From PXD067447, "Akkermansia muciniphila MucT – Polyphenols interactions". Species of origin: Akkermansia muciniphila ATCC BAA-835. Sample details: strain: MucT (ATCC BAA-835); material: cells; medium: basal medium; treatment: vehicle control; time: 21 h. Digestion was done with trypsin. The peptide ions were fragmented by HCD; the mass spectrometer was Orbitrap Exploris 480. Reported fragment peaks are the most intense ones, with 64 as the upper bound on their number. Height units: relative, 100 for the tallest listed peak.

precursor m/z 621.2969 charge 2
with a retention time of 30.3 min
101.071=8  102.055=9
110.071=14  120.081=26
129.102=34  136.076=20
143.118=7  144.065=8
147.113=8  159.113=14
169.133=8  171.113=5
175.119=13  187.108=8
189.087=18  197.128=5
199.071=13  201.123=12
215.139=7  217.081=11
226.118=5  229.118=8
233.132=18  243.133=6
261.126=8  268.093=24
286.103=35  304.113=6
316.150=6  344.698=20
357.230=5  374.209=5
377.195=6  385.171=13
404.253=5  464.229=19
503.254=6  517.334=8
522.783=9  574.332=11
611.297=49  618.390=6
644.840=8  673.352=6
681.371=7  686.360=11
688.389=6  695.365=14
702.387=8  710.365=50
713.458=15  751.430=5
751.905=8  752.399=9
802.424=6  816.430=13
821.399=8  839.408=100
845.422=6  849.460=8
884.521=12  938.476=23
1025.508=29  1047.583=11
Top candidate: DTSVEVFSAMR
Probability correct: 99%
Formula: C52H84N14O19S; Calculated monoisotopic mass: 1240.5758 Da; Error: +2.8 ppm; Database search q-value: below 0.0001; Source protein: GTPase Der (der, B2UMV5); Position in protein: 254-264; Taxon: Akkermansia muciniphila; Precursor neutral mass: 1240.579 Da
Ions assigned:
| m/z | ion |
|---|---|
| 839.41 | y7 |
| 710.37 | y6 |
| 611.30 | y5 |
| 286.10 | b3-H2O |
| 1025.51 | y9 |
| 120.08 | imm(F) |
| 938.48 | y8 |
| 464.23 | y4 |
| 189.09 | a2 |
| 159.11 | int. SV-CO |
| 199.07 | b2-H2O |
| 385.17 | b4-H2O |
| 175.12 | y1 |
| 201.12 | int. VE-CO |
| 217.08 | b2 |
| 102.06 | imm(E) |
| 229.12 | int. VE |
| 821.40 | y7-H2O |
| 187.11 | int. SV |
| 304.11 | b3 |
| 316.15 | int. SVE |
| 377.20 | y3 |